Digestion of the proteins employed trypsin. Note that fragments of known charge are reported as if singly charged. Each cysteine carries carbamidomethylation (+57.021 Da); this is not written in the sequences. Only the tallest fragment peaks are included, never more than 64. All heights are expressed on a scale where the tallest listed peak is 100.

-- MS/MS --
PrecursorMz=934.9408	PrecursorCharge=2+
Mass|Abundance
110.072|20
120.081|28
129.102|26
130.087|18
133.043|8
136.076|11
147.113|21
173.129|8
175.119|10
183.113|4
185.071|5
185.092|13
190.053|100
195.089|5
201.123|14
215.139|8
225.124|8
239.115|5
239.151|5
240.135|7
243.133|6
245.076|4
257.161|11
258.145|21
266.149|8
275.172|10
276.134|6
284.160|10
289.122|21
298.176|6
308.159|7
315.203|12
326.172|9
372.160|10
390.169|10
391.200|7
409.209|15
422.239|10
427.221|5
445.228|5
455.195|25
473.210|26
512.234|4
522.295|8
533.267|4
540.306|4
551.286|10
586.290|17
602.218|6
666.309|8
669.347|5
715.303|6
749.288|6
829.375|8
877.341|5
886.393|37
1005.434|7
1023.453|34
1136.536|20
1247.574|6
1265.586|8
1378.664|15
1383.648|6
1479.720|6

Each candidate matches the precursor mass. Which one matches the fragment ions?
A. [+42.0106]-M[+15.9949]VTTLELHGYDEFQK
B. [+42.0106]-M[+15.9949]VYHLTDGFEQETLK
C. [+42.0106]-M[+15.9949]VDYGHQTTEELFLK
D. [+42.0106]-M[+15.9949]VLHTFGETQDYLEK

Candidate A.

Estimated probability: 0.99
Ion assignments: 147.113 (y1) | 275.172 (y2) | 422.239 (y3) | 551.286 (y4) | 666.309 (y5) | 829.375 (y6) | 886.393 (y7) | 1023.453 (y8) | 512.234 (y8++) | 1136.536 (y9) | 1265.586 (y10) | 1378.664 (y11) | 1479.720 (y12) | 190.053 (b1) | 289.122 (b2) | 390.169 (b3) | 129.102 (y1-H2O) | 130.087 (y1-NH3) | 257.161 (y2-H2O) | 258.145 (y2-NH3) | 533.267 (y4-H2O) | 1005.434 (y8-H2O) | 1247.574 (y10-H2O) | 225.124 (b2-CH4SO) | 326.172 (b3-CH4SO) | 372.160 (b3-H2O) | 427.221 (b4-CH4SO) | 473.210 (b4-H2O) | 540.306 (b5-CH4SO) | 586.290 (b5-H2O) | 669.347 (b6-CH4SO) | 1383.648 (b12-CH4SO) | 173.129 (internal VT-CO) | 183.113 (internal VT-H2O) | 195.089 (internal HG) | 201.123 (internal VT) | 215.139 (internal TL) | 243.133 (internal LE) | 245.076 (internal DE) | 276.134 (internal FQ) | 445.228 (internal TTLE) | 110.072 (immonium H) | 120.081 (immonium F) | 136.076 (immonium Y)